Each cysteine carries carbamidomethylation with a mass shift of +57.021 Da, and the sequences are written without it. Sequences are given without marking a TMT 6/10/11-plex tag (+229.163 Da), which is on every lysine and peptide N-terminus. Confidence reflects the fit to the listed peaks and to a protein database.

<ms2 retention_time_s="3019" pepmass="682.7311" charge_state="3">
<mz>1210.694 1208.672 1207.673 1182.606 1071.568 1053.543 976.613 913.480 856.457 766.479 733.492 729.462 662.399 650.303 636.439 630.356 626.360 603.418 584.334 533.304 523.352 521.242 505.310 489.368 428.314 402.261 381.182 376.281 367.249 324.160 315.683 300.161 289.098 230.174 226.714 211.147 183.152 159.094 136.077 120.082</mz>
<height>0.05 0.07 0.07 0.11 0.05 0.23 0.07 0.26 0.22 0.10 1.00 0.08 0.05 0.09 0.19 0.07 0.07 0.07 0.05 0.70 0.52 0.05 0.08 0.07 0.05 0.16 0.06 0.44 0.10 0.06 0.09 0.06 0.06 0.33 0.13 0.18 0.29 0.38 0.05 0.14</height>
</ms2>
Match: ATMPPEGWTIPLFK
Assignment confidence: 99%
Precursor error: +14.1 ppm; Bonds covered: 9 of 13; Residues the ladder does not order: A1-T2, P5-E6, W8-I10
What each peak is: {"imm. F": 120.08, "imm. W": 159.09, "IP-CO internal": 183.15, "IP internal": 211.15, "cleaved tag": 230.17, "PPE internal": 324.16, "y4 2+": 367.25, "y1": 376.28, "PPEG internal": 381.18, "b2": 402.26, "a3": 505.31, "y2": 523.35, "b3": 533.30, "b4": 630.36, "y3": 636.44, "y4": 733.49, "b6": 856.46, "b7": 913.48, "b9-H2O": 1182.61}

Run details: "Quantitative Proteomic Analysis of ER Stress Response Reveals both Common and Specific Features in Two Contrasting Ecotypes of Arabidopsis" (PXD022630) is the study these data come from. Sample species: Arabidopsis thaliana. Sample details: material: whole seedlings. Digested with trypsin. For these measurements the instrument was Q Exactive and fragmentation was done by HCD.